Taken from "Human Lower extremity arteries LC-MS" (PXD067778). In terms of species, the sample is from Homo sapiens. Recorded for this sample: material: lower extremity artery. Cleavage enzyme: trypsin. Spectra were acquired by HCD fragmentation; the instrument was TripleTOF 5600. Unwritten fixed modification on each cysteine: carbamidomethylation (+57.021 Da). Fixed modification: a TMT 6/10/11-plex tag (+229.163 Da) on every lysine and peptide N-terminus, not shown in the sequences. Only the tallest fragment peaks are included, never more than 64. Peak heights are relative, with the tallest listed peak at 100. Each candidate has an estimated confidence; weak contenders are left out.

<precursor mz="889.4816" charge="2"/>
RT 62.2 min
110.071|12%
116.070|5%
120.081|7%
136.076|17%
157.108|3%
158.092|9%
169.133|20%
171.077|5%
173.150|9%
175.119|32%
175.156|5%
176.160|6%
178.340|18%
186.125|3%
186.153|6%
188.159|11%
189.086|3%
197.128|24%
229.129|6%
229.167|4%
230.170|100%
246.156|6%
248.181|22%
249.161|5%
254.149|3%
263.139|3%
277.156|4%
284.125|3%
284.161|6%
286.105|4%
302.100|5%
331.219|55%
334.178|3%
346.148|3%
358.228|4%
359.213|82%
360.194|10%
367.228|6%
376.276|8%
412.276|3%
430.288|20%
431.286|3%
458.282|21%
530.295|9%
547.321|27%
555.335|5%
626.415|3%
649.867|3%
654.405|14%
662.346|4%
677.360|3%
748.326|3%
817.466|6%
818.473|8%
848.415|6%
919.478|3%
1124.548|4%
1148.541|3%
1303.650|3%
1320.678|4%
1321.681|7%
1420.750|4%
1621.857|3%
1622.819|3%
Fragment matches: [(175.12, "y1"), (246.16, "y2"), (547.32, "y5"), (662.35, "y6"), (848.42, "y8"), (1124.55, "y10"), (1320.68, "y12"), (359.21, "b1"), (458.28, "b2"), (555.34, "b3"), (654.41, "b4"), (817.47, "b5"), (157.11, "y1-H2O"), (158.09, "y1-NH3"), (229.13, "y2-NH3"), (530.30, "y5-NH3"), (1303.65, "y12-NH3"), (331.22, "a1"), (430.29, "a2"), (169.13, "int(VP-CO)"), (171.08, "int(ST-H2O)"), (189.09, "int(ST)"), (197.13, "int(VP)"), (249.16, "int(YI-CO)"), (263.14, "int(VY)"), (277.16, "int(YI)"), (302.10, "int(GED)"), (334.18, "int(YIG)"), (360.19, "int(PVY)"), (136.08, "imm(Y)"), (230.17, "whole tag")]
Ranking: {"EVPVYIGEDSTIAR": "very strong, 99%"}
Mods: only the fixed ones; Elemental formula: C76[13C]4H129N18[15N]O26; Monoisotopic mass: 1776.9461 Da; Share of listed intensity explained: 73%; Source protein: Synemin (SYNM, O15061); Neutral mass: 1776.949 Da; Residues the ladder does not order: G7-E8, S10-I12